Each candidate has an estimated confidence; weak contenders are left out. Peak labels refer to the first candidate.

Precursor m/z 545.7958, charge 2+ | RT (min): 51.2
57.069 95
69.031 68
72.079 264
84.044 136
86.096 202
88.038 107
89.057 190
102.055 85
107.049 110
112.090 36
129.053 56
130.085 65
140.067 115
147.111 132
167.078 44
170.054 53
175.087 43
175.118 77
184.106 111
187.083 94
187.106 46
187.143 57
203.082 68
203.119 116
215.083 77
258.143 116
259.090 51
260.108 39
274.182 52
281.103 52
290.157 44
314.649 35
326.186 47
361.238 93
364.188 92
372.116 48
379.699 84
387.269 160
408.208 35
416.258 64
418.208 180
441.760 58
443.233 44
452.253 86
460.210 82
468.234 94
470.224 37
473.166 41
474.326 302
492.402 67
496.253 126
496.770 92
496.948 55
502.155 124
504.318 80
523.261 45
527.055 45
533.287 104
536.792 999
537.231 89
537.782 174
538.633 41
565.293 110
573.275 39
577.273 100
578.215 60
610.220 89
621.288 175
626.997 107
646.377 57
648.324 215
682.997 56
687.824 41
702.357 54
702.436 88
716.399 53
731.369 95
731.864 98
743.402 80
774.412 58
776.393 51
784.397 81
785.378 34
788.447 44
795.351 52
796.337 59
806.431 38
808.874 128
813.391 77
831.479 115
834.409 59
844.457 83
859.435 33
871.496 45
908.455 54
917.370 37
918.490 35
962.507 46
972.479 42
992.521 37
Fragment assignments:
72.079,imm(V)
84.044,imm(E-H2O)
86.096,imm(L/I)
102.055,imm(E)
130.085,y1-NH3
147.111,y1
260.108,b2
361.238,y3
372.116,b3-NH3
474.326,y4
536.792,parent-H2O(2+)
702.436,y6
813.391,b7-H2O
831.479,y7
962.507,y8
Best hit: QMEEVLTIK
How sure: confident
Modified residues: none; Monoisotopic mass: 1089.5740 Da; Precursor mass error: +2.8 ppm; Share of listed intensity explained: 29%; Bond coverage: 6 of 8; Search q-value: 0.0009; Protein: Iron-sulfur cluster assembly protein (L484_015026, W9RQC1); Location: 109-117; Order not fixed by the main ion series: E4-V5, T7-I8

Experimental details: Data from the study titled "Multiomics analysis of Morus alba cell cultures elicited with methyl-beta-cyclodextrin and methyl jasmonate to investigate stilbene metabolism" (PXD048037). The biological source of the sample is Morus alba. Sample details: material: suspension culture cells; extract: total protein, phenol extraction, tryptic digest. The protease here was trypsin. The measurements used 6550 iFunnel Q-TOF LC/MS as the mass spectrometer and CID for fragmentation.